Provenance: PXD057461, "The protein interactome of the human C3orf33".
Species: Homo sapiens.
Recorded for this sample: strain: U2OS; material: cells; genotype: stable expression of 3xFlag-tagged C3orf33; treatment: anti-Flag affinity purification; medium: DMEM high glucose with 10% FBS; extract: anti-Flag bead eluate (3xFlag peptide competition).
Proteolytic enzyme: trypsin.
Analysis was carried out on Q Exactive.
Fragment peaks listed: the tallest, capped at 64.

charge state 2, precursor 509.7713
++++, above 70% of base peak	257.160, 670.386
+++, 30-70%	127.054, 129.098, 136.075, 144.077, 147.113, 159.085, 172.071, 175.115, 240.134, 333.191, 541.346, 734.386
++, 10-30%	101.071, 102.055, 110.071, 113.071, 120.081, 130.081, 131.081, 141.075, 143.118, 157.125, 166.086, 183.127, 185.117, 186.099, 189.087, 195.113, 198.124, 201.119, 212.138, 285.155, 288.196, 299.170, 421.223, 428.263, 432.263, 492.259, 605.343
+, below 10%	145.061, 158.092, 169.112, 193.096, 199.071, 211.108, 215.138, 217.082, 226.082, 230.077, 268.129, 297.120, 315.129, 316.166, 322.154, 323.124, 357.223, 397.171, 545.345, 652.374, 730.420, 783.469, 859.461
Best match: (+57.02)-NIELAVM(+15.99)R, 80%; else anything else, 20%
Assigned peaks: immonium E 102.06; a1+ 144.08; y1-NH3+ 158.09; b1+ 172.07; a2+ 257.16; b2-NH3+ 268.13; b2+ 285.16; y2+ 322.15; y3-CH4SO+ 357.22; b3-NH3+ 397.17; y3+ 421.22; y4-CH4SO+ 428.26; y4+ 492.26; y5-CH4SO+ 541.35; y5+ 605.34; y6-CH4SO+ 670.39; y6+ 734.39; y7-CH4SO+ 783.47